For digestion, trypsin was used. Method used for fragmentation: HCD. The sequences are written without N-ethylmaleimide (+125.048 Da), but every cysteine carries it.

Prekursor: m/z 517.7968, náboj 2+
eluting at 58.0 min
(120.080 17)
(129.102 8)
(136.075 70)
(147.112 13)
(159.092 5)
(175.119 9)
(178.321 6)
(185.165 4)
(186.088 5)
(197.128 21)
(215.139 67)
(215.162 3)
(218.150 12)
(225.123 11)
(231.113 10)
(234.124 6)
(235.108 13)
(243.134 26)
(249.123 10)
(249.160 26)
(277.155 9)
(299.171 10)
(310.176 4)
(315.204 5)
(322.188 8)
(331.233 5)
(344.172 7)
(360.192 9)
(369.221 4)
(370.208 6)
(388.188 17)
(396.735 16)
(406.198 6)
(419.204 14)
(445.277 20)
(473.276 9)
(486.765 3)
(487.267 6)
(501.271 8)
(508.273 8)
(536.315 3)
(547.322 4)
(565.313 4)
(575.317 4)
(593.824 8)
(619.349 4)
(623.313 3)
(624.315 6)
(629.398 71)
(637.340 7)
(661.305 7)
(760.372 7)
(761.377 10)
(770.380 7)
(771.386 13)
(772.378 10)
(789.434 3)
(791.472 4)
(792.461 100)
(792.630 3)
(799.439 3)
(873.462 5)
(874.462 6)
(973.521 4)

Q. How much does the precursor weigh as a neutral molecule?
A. With 1.00728 as the proton mass, (m/z − 1.00728) × 2 = 1033.579 Da.

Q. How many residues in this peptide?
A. Its length is 9 residues.

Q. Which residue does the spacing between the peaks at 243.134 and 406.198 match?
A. The match is tyrosine (Y): gap 163.064, residue mass 163.063.

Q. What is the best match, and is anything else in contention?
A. ELYIANLAK
Chance of being right: 99%
Close rivals: none found

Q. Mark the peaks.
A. y1-H2O = 129.102, immonium Y = 136.075, y1 = 147.112, int AN = 186.088, a2 = 215.139, y2 = 218.150, b2-H2O = 225.123, b2 = 243.134, int LY-CO = 249.160, int LY = 277.155, int IAN = 299.171, y6++ = 315.204, y3 = 331.233, int ANLA = 370.208, b3-H2O = 388.188, y7++ = 396.735, b3 = 406.198, y4 = 445.277, b4-H2O = 501.271, y6 = 629.398, y7 = 792.461, b7-H2O = 799.439

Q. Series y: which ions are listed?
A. y1, y2, y3, y4, y6 and y7.

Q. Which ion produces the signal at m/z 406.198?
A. Identity of m/z 406.198: b3 - the first 3 residues (ELY), charge 1+.

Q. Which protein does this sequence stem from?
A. U4/U6 snRNA-associated-splicing factor PRP24 (Rt10032_c14g5316, A0A511KLQ1, Rhodotorula toruloides), residues 802 to 810; the same sequence is also encoded elsewhere (other genes: 3).

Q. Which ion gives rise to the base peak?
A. What appears at m/z 792.461 is y7, namely the last 7 residues (YIANLAK), charge 1+.